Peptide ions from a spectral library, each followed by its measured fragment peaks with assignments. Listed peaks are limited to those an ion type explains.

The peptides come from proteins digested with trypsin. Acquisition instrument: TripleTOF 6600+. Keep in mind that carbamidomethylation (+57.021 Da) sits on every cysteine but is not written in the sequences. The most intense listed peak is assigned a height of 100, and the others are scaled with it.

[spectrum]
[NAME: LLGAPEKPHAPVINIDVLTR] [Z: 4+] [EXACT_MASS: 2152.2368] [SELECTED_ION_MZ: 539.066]
199.184, Intensität 22 "a2"
227.174, Intensität 22 "b2"
276.172, Intensität 22 "y2"
284.194, Intensität 33 "b3"
355.236, Intensität 22 "b4"
389.254, Intensität 56 "y3"
488.315, Intensität 89 "y4"
603.355, Intensität 100 "y5"
605.870, Intensität 18 "y11++"
662.395, Intensität 22 "b13++"
789.450, Intensität 22 "b8-NH3"
830.465, Intensität 11 "y7"
833.481, Intensität 22 "b16++"
1437.848, Intensität 31 "b14"
Estimated confidence: 99%

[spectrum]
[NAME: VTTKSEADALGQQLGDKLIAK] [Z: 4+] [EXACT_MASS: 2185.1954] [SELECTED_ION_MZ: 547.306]
101.070, Intensität 15 "imm. Q"
102.054, Intensität 23 "imm. E"
129.102, Intensität 53 "y1-H2O"
130.086, Intensität 15 "y1-NH3"
173.126, Intensität 19 "a2"
201.123, Intensität 19 "b2"
218.151, Intensität 15 "y2"
443.227, Intensität 15 "b9-H2O++"
735.418, Intensität 23 "y14++"
744.458, Intensität 28 "y7"
832.409, Intensität 19 "b8"
857.543, Intensität 28 "y8"
885.425, Intensität 12 "b9-H2O"
903.440, Intensität 53 "b9"
968.581, Intensität 8 "y9-NH3"
985.589, Intensität 11 "y9"
1170.684, Intensität 100 "y11"
1283.782, Intensität 30 "y12"
1756.972, Intensität 23 "y17"
2087.145, Intensität 43 "y20"
Estimated confidence: 99%

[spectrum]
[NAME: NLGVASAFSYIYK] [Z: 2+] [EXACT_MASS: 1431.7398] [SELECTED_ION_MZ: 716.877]
120.078, Intensität 7 "imm. F"
129.103, Intensität 7 "y1-H2O"
136.075, Intensität 11 "imm. Y"
200.141, Intensität 63 "a2"
228.133, Intensität 50 "b2"
285.156, Intensität 63 "b3"
423.259, Intensität 7 "y3"
613.323, Intensität 11 "b7"
673.354, Intensität 11 "y5"
820.412, Intensität 8 "y6"
891.461, Intensität 18 "y7"
978.491, Intensität 63 "y8"
1031.519, Intensität 11 "y9-H2O"
1049.526, Intensität 100 "y9"
1148.606, Intensität 15 "y10"
1205.620, Intensität 78 "y11"
Estimated confidence: 99%

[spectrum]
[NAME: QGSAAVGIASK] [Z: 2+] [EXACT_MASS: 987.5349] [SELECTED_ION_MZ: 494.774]
147.112, Intensität 5 "y1"
158.091, Intensität 3 "a2"
159.076, Intensität 6 "SA internal"
169.062, Intensität 3 "b2-NH3"
234.142, Intensität 9 "y2"
256.090, Intensität 9 "b3-NH3"
273.118, Intensität 6 "b3"
305.183, Intensität 33 "y3"
327.131, Intensität 45 "b4-NH3"
398.166, Intensität 67 "b5-NH3"
415.197, Intensität 6 "b5"
475.288, Intensität 92 "y5"
497.234, Intensität 30 "b6-NH3"
554.256, Intensität 13 "b7-NH3"
574.358, Intensität 100 "y6"
645.392, Intensität 60 "y7"
667.329, Intensität 5 "b8-NH3"
716.431, Intensität 41 "y8"
738.385, Intensität 3 "b9-NH3"
803.463, Intensität 28 "y9"
824.419, Intensität 3 "b10-H2O"
860.478, Intensität 22 "y10"
988.537, Intensität 93 "precursor"
Estimated confidence: 99%